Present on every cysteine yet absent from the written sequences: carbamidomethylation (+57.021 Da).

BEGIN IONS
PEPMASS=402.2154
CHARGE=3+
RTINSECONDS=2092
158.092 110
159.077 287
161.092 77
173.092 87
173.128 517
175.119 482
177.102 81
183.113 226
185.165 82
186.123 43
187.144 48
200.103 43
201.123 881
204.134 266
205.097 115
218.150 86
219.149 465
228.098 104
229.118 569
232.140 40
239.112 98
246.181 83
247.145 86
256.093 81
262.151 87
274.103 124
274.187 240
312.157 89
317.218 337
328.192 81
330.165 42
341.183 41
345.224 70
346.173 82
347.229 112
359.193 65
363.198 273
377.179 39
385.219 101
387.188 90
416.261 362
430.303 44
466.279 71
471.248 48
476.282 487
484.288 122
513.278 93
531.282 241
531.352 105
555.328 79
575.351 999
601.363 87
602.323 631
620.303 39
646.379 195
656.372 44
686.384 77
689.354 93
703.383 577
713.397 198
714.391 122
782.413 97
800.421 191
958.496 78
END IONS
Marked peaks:
ion	m/z
y2	246.181
y3	347.229
y4	484.288
y5	555.328
y6	656.372
y7	713.397
y8	800.421
y10	958.496
b2	247.145
y4-H2O	466.279
y8-H2O	782.413
a2	219.149
Best match: VFGTSGTAHTVK
Posterior probability: 90%
Modified residues: none; Chemical formula: C53H85N15O17; Theoretical neutral mass: 1203.6248 Da; Precursor mass error: -0.3 ppm; Backbone bonds with an ion: 8 of 11; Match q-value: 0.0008; From protein: Gluconate dehydrogenase (PA2265, Q9I1K8); Location: 159-170; Organism: Pseudomonas aeruginosa; Precursor neutral mass: 1203.624 Da; Order taken from the database: V1-F2, G3-T4, V11-K12
Probable second peptide in the scan: TGDTIIGK, charge 2, m/z 402.73; its peaks: b2 159.077, y2 204.134, b3 274.103, y3 317.218, y4 430.303, y5 531.352, y6 646.379

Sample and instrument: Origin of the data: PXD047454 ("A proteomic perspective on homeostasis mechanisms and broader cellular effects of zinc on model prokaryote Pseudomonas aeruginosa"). The sample was taken from Pseudomonas aeruginosa PAO1. The sample: material: cells; medium: M9 minimal medium; time: 16 h (mid-log phase). enzyme=trypsin. Data were collected on Q Exactive.